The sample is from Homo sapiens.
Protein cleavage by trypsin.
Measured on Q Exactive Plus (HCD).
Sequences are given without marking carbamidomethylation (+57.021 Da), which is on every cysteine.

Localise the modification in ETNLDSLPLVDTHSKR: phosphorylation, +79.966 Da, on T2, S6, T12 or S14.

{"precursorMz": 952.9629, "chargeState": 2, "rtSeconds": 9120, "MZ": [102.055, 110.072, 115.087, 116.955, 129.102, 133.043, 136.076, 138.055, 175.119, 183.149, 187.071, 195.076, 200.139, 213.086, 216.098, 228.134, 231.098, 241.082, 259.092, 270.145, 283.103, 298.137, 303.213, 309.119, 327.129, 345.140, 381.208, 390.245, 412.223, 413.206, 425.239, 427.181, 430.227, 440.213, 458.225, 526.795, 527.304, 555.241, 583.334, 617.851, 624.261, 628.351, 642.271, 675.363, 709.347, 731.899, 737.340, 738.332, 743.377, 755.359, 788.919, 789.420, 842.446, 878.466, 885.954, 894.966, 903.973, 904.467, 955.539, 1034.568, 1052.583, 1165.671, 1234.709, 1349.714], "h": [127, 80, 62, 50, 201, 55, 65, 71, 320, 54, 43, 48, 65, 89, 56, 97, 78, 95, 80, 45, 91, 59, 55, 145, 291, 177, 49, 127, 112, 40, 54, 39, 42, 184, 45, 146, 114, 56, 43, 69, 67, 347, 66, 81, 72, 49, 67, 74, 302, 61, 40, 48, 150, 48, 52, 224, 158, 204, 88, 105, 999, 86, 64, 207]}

What is seen for b2 at 231.098, b3 at 345.140 and b4 at 458.225 fits S6 and does not fit T2. The signal assigned to y5 at 628.351, y6 at 743.377 and y9 at 1052.583 is compatible with S6 and not with T12. y5 at 628.351, y6 at 743.377 and y9 at 1052.583 can be explained by S6 but not by S14. Result: site S6, ETNLDS[+79.9663]LPLVDTHSKR.

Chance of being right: 99%
Explained peaks: 1052.583 is y9, 628.351 is y5, 175.119 is y1, 743.377 is y6, 327.129 is b3-H2O, 1349.714 is y12-H3PO4, 904.467 is prec-H3PO4++ isotope, 440.213 is b4-H2O, 345.140 is b3, 903.973 is prec-H3PO4++, 842.446 is y7, 526.795 is y9++, 390.245 is y3, 102.055 is a1, 527.304 is y4, 1034.568 is y9-H2O, 228.134 is int NL, 213.086 is b2-H2O, 955.539 is y8, 1165.671 is y10, 675.363 is y12-H3PO4++, 110.072 is imm(H), 231.098 is b2, 709.347 is b13-H3PO4++, 617.851 is y11-H3PO4++, 642.271 is b6-H3PO4, 200.139 is int NL-CO, 755.359 is b7-H3PO4, 555.241 is b5-H2O, 216.098 is int TN, 303.213 is y2, 425.239 is int PLVD, 731.899 is y13-H3PO4++, 789.420 is y14-H3PO4++ isotope, 458.225 is b4, 583.334 is y10++, 430.227 is a4, 788.919 is y14-H3PO4++